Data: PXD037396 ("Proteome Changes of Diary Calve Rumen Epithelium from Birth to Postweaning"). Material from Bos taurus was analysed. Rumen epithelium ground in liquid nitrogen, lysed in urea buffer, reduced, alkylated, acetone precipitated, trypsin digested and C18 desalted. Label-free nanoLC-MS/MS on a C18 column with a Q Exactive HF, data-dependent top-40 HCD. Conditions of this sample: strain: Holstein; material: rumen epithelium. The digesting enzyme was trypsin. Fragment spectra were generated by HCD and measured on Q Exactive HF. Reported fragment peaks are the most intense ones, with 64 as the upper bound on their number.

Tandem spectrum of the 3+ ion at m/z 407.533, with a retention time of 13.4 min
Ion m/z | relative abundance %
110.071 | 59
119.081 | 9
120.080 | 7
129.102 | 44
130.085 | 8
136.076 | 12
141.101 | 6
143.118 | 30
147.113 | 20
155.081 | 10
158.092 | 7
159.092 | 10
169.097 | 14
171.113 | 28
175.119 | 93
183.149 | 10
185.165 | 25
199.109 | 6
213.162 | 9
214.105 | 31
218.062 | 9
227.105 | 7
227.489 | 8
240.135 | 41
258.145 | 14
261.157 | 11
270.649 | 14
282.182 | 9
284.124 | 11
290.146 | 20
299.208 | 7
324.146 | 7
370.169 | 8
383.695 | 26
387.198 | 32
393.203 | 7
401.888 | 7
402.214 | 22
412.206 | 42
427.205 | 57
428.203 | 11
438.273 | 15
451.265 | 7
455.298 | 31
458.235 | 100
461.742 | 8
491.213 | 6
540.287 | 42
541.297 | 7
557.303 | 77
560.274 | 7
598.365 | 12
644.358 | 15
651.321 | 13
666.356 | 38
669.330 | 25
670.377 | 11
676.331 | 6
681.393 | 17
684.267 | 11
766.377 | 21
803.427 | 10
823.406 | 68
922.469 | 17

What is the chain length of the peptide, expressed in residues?
A total of 10 residues.

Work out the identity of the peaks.
imm. H: 110.07
imm. Y: 136.08
y1-NH3+: 158.09
y1+: 175.12
y6-H2O++: 393.20
y6++: 402.21
y3+: 451.27
y9++: 560.27
y5+: 666.36
y6+: 803.43

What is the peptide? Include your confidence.
TC(cam)GVHSQYLR (98%)

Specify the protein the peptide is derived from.
Ectonucleotide pyrophosphatase/phosphodiesterase family member 3 (ENPP3, P15396), residues 189 to 198; number of other genes with the same peptide: 1.

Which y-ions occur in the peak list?
y1, y3, y5, y6 and y9.

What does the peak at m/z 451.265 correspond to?
At m/z 451.265 the ion is y3+, which denotes the last 3 residues (YLR), charge 1+.